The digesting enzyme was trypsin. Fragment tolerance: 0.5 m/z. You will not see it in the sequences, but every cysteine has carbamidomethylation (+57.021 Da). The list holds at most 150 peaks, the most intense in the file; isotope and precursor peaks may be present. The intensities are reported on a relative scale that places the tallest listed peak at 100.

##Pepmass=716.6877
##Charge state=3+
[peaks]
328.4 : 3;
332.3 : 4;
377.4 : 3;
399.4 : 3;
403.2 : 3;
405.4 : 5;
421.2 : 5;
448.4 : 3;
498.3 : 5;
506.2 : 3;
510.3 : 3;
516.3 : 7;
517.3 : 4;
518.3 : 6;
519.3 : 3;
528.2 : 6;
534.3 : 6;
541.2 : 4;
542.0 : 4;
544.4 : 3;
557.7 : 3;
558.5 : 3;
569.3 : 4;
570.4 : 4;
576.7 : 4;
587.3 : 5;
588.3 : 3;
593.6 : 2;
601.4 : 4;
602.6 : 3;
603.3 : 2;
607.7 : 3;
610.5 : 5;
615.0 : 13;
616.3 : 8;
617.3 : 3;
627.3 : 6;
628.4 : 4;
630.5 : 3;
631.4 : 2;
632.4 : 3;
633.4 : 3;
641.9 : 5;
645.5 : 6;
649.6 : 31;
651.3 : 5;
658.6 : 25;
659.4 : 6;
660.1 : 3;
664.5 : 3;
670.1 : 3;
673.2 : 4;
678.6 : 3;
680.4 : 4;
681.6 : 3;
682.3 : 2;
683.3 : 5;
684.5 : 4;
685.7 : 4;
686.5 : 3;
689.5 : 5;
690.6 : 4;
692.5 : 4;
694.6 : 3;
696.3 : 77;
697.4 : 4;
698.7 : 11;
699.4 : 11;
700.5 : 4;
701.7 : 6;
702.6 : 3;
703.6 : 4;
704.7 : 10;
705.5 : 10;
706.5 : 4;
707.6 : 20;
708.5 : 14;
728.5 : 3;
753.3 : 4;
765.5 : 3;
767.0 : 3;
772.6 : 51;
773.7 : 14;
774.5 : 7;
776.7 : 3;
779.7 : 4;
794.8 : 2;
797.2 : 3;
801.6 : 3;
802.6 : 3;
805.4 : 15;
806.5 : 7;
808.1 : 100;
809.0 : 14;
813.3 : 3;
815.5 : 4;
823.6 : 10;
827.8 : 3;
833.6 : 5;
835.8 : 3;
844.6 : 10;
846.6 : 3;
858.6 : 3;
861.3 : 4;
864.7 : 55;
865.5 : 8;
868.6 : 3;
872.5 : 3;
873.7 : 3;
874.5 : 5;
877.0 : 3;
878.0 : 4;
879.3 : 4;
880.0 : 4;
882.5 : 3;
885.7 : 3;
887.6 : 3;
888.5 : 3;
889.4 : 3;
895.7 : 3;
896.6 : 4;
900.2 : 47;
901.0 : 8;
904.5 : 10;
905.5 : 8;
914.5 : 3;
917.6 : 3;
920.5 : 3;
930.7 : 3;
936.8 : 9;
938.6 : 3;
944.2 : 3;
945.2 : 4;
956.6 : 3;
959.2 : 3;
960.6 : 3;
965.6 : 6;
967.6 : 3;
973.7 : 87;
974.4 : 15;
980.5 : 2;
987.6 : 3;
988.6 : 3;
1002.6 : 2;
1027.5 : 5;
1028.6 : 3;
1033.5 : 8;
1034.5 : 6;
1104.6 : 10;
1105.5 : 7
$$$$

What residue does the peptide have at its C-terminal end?
That is arginine (R).

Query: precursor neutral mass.
The calculation (m/z − 1.00728) × 3 returns 2147.041 Da.

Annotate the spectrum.
616.3 → y(5)
753.3 → y(6) +H
615.0 → y(10)++
658.6 → y(11)++ +S
772.6 → y(13)++ +DI
808.1 → y(14)++ +A
864.7 → y(15)++ +L
900.2 → y(16)++ +A
973.7 → y(17)++ +F
649.6 → y(17)+++
421.2 → b(4)
920.5 → b(9)
698.7 → b(13)++
936.8 → b(17)++
805.4 → a(8)
617.3 → y(5) isotope

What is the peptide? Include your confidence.
TTFALADISFWAAHPENTR (confident)

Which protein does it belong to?
DCC-interacting protein 13-alpha (A0A8W8M171), residues 579 to 597; it is shared, with other genes numbering 1.